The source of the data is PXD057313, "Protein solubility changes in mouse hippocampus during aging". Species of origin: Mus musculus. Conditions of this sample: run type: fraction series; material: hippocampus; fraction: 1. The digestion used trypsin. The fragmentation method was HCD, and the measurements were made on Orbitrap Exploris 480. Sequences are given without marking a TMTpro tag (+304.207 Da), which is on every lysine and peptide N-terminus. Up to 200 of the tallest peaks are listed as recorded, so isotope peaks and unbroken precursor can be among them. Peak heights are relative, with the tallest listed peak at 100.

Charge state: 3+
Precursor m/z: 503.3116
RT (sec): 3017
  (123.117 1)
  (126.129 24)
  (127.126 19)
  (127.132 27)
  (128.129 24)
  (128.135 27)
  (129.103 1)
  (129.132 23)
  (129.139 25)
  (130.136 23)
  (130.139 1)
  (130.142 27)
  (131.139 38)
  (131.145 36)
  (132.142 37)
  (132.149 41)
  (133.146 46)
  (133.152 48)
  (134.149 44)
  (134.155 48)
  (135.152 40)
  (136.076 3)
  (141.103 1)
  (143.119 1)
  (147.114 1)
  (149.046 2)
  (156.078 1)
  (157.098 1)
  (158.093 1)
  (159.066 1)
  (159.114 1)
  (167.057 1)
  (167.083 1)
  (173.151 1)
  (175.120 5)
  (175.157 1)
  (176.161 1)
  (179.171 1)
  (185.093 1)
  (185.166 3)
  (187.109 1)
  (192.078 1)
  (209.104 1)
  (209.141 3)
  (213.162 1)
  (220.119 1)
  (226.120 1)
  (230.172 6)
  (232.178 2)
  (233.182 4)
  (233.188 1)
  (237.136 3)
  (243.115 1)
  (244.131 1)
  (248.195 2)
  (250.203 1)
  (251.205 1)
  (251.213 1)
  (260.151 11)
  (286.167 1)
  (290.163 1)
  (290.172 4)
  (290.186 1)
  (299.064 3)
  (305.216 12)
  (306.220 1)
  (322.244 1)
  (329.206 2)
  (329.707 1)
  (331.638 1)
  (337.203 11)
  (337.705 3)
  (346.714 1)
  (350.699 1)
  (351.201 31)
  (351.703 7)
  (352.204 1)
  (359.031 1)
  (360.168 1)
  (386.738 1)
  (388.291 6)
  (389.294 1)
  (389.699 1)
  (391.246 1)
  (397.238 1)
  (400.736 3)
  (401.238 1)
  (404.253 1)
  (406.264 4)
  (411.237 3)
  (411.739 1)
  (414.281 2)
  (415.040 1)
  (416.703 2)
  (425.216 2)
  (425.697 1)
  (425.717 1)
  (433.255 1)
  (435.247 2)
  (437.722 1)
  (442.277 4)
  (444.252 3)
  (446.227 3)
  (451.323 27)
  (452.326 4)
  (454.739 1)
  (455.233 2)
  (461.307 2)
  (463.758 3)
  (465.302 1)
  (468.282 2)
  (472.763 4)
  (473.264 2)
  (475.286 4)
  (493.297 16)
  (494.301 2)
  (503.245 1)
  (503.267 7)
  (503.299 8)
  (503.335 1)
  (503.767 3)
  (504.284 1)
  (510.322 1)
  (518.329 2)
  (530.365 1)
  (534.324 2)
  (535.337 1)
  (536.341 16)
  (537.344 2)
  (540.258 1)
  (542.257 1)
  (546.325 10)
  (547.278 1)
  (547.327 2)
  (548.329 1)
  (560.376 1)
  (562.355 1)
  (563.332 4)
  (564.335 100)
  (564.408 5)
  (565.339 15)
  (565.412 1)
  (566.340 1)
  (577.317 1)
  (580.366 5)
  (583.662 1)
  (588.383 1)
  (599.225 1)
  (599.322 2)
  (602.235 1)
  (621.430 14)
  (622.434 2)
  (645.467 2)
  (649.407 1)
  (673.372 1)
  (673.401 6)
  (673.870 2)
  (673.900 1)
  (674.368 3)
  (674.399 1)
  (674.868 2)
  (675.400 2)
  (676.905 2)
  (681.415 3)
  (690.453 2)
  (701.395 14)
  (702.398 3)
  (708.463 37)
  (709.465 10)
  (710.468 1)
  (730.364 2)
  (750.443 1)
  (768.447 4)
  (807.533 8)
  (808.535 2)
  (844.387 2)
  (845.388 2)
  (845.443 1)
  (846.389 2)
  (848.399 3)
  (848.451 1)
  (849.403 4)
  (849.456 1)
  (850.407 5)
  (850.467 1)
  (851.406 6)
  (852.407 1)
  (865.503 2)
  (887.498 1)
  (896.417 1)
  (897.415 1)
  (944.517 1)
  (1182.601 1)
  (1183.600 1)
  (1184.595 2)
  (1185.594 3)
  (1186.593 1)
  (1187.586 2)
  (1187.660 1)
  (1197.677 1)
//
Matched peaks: 451.323 y1+ +K, 564.408 y2+ +I, 621.430 y3+ +G, 708.463 y4+ +S, 807.533 y5+ +V, 406.264 b1+ +T, 493.297 b2+ +S, 564.335 b3+ +A, 701.395 b4+ +H, 351.201 b4++, 400.736 b5++ +V, 887.498 b6+ +S, 444.252 b6++, 944.517 b7+ +G, 472.763 b7++, 690.453 y4-H2O+, 475.286 b2-H2O+, 546.325 b3-H2O+, 435.247 b6-H2O++, 463.758 b7-H2O++, 465.302 a2+, 536.341 a3+, 673.401 a4+, 159.114 int. VS-CO, 187.109 int. VS, 209.104 int. AH, 209.141 int. HV-CO, 226.120 int. VSG-H2O, 237.136 int. HV, 244.131 int. VSG, 305.216 whole tag, 126.129 reporter, 127.126 reporter, 127.132 reporter, 128.129 reporter, 128.135 reporter, 129.132 reporter, 129.139 reporter, 130.136 reporter, 130.139 reporter, 130.142 reporter, 131.139 reporter, 131.145 reporter, 132.142 reporter, 132.149 reporter, 133.146 reporter, 133.152 reporter, 134.149 reporter, 134.155 reporter, 135.152 reporter, 306.220 whole tag isotope, 351.703 b4++ isotope, 352.204 b4++ 2nd isotope, 401.238 b5++ isotope, 452.326 y1+ isotope, 473.264 b7++ isotope, 494.301 b2+ isotope, 537.344 a3+ isotope, 547.327 b3-H2O+ isotope, 548.329 b3-H2O+ 2nd isotope, 565.339 b3+ isotope, 565.412 y2+ isotope, 566.340 b3+ 2nd isotope, 622.434 y3+ isotope, 702.398 b4+ isotope, 709.465 y4+ isotope, 710.468 y4+ 2nd isotope, 808.535 y5+ isotope
Top candidate: TSAHVSGIK
Conf.: 99%
Chemical formula: C54[13C]14H116N14[15N]4O19; Calculated monoisotopic mass: 1506.9015 Da; Precursor error: +7.6 ppm; Share of listed intensity explained: 79%; Backbone bonds with an ion: 8 of 8; Source protein: Cohesin subunit SA-1 (Stag1, Q9D3E6); Location: 945-953; Precursor neutral mass: 1506.913 Da